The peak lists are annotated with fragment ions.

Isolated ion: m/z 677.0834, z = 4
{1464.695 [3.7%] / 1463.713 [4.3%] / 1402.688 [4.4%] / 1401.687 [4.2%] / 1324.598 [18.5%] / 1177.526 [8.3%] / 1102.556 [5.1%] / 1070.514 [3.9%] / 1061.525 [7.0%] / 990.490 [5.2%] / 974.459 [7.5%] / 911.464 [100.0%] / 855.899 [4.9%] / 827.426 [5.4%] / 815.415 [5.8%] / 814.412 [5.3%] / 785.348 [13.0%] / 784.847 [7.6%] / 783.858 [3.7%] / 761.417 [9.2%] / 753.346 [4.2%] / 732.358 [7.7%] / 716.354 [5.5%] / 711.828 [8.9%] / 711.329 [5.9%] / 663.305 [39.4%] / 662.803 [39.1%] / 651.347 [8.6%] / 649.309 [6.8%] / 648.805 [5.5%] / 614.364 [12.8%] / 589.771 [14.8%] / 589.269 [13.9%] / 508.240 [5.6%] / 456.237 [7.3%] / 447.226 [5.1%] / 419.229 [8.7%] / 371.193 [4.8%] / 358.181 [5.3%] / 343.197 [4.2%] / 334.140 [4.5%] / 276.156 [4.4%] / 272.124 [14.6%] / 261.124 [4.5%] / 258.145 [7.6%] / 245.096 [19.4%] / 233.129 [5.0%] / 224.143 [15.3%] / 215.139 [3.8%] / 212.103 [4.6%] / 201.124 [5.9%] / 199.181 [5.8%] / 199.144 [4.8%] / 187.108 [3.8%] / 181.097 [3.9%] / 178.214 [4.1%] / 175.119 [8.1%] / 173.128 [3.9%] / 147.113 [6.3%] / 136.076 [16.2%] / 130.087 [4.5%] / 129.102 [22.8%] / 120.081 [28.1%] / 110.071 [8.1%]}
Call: no peptide assigned
Measured neutral mass: 2704.304 Da

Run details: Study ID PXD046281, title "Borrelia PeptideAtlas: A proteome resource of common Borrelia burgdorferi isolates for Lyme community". Organism of origin: Borreliella burgdorferi. Sample details: run type: fraction series; strain: B31-5A4; extract: total proteome, high pH reversed-phase fractionation; fraction: fraction 11.